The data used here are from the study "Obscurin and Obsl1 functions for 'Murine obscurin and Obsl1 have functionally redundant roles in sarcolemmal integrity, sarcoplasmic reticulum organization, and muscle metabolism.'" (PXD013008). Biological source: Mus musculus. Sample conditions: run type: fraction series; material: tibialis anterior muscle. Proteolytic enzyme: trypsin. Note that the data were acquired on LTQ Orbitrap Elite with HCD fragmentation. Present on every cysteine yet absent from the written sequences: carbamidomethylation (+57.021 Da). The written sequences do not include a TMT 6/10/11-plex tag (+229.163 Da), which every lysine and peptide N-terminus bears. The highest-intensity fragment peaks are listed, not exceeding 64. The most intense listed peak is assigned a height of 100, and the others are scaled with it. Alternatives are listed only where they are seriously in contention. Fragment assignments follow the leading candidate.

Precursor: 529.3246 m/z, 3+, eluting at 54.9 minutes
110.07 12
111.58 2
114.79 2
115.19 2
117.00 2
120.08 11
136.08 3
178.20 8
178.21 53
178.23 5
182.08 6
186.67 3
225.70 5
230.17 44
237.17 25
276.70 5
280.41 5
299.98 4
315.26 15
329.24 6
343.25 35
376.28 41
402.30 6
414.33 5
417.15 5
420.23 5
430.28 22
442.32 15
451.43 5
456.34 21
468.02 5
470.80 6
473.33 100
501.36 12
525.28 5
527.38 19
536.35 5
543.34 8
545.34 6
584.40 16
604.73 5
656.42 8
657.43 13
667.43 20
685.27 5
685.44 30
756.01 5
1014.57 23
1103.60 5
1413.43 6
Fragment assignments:
230.17,whole tag
237.17,y2++
315.26,a1+
343.25,b1+
376.28,y1+
456.34,b2+
473.33,y2+
527.38,b3+
584.40,b4+
667.43,b5-H2O+
685.44,b5+
1014.57,b8+
Sequence: ILAGTVDDVPK
Probability: 0.99
Modified residues: only the fixed ones; Formula: C66[13C]8H126N14[15N]2O21; Calculated monoisotopic mass: 1584.9493 Da; Precursor mass error: +1.7 ppm; Explained intensity: 57%; Backbone bonds with an ion: 8 of 10; Protein match: Malectin (Mlec, Q6ZQI3); Neutral mass: 1584.952 Da